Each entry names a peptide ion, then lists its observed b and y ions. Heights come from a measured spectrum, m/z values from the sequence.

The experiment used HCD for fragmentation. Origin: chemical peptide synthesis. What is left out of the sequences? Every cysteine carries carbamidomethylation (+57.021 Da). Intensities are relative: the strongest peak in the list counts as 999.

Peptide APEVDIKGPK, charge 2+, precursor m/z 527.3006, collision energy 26
491.78 = 999 "y9^2";
885.50 = 250 "y8";
756.46 = 180 "y7";
657.39 = 140 "y6";
169.10 = 110 "b2";
298.14 = 100 "b3";
301.19 = 60 "y3";
443.26 = 60 "y8^2";
542.37 = 40 "y5";
397.21 = 30 "b4";
512.24 = 30 "b5";
429.28 = 20 "y4";
625.32 = 20 "b6";
753.41 = 20 "b7";
982.56 = 20 "y9";
147.11 = 10 "y1";
244.17 = 10 "y2"

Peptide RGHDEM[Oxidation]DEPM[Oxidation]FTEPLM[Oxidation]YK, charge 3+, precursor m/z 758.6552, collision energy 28
986.36 = 999 "b8";
644.80 = 719 "y10^2";
429.16 = 579 "b7^2";
667.35 = 539 "y5";
493.69 = 490 "b8^2";
615.73 = 400 "b10^2";
1044.51 = 380 "y8";
897.44 = 330 "y7";
542.21 = 300 "b9^2";
857.32 = 240 "b7";
796.39 = 180 "y6";
1288.60 = 170 "y10";
466.22 = 160 "b4";
310.18 = 130 "y2";
371.65 = 130 "b6^2";
457.21 = 90 "y3";
351.19 = 50 "b3";
147.11 = 40 "y1";
334.18 = 40 "y5^2";
570.30 = 40 "y4";
595.26 = 40 "b5";
596.27 = 40 "y9^2";
739.79 = 40 "b12^2";
1191.54 = 40 "y9";
689.26 = 30 "b11^2";
804.31 = 30 "b13^2"

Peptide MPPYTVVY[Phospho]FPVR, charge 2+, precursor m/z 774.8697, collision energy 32
709.35 = 999 "y11^2";
1320.64 = 809 "y10";
860.41 = 340 "y6";
1060.52 = 300 "y8";
959.48 = 260 "y7";
1223.59 = 170 "y9";
761.34 = 160 "y5";
326.15 = 120 "b3";
660.82 = 120 "y10^2";
175.12 = 100 "y1";
229.10 = 100 "b2";
371.24 = 40 "y3";
518.31 = 40 "y4"

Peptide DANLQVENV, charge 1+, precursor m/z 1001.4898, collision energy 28
301.11 = 999 "b3";
414.20 = 839 "b4";
542.26 = 529 "b5";
641.33 = 529 "b6";
588.30 = 150 "y5";
770.37 = 140 "b7";
187.07 = 110 "b2";
232.13 = 100 "y2";
361.17 = 70 "y3";
460.24 = 70 "y4";
884.41 = 50 "b8";
701.38 = 30 "y6";
815.43 = 10 "y7"

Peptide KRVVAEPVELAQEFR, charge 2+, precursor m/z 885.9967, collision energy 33
1088.57 = 999 "y9";
322.19 = 930 "y2";
683.42 = 805 "b6";
175.12 = 666 "y1";
763.41 = 361 "y6";
1008.58 = 347 "b9";
285.20 = 291 "b2";
821.95 = 278 "y14^2";
1288.65 = 236 "y11";
1387.72 = 236 "y12";
1449.81 = 236 "b13";
1486.79 = 180 "y13";
1217.62 = 166 "y10";
596.86 = 153 "b11^2";
504.80 = 139 "b9^2";
554.38 = 139 "b5";
561.34 = 125 "b10^2";
384.27 = 111 "b3";
879.54 = 97 "b8";
1192.70 = 97 "b11";
725.41 = 83 "b13^2";
483.34 = 69 "b4";
579.29 = 69 "y4";
892.45 = 69 "y7";
1121.67 = 69 "b10";
440.27 = 55 "b8^2";
451.23 = 55 "y3";
650.33 = 55 "y5";
660.89 = 55 "b12^2"

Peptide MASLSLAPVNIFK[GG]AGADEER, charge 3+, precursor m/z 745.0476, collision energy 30
780.39 = 999 "y13^2";
815.91 = 549 "y14^2";
747.33 = 490 "y7";
676.29 = 380 "y6";
1136.53 = 330 "y9";
989.46 = 230 "y8";
290.12 = 220 "b3";
203.08 = 200 "b2";
915.97 = 190 "y16^2";
682.33 = 180 "y11^2";
175.12 = 150 "y1";
1559.78 = 140 "y13";
872.45 = 120 "y15^2";
1363.66 = 120 "y11";
433.20 = 90 "y3";
568.77 = 80 "y9^2";
1249.62 = 80 "y10";
548.23 = 70 "y4";
1016.03 = 60 "y18^2";
619.27 = 50 "y5";
972.51 = 40 "y17^2";
1051.55 = 40 "y19^2";
304.16 = 30 "y2";
771.41 = 30 "b8"

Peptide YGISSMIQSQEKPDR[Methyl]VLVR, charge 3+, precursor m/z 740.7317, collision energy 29
944.01 = 999 "y16^2";
900.49 = 450 "y15^2";
791.46 = 330 "y13^2";
734.92 = 240 "y12^2";
856.98 = 220 "y14^2";
1029.06 = 200 "y18^2";
221.09 = 140 "b2";
670.89 = 120 "y11^2";
1000.55 = 100 "y17^2";
334.18 = 70 "b3";
498.82 = 60 "y8^2";
421.21 = 40 "b4";
175.12 = 30 "y1";
434.77 = 30 "y7^2";
627.37 = 30 "y10^2";
639.28 = 20 "b6";
656.46 = 20 "y5";
328.73 = 10 "y5^2"

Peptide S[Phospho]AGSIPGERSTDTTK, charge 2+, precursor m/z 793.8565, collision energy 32
1091.53 = 999 "y10";
546.27 = 460 "y10^2";
349.21 = 160 "y3";
710.36 = 130 "y14^2";
674.84 = 120 "y13^2";
602.81 = 100 "y11^2";
147.11 = 90 "y1";
248.16 = 70 "y2";
383.10 = 70 "b4";
646.33 = 70 "y12^2";
994.48 = 60 "y9";
296.06 = 40 "b3";
808.42 = 40 "y7";
239.04 = 30 "b2";
464.24 = 30 "y4";
1204.62 = 30 "y11";
1291.65 = 30 "y12";
652.31 = 20 "y6";
937.46 = 20 "y8";
1238.50 = 20 "b12";
565.28 = 10 "y5"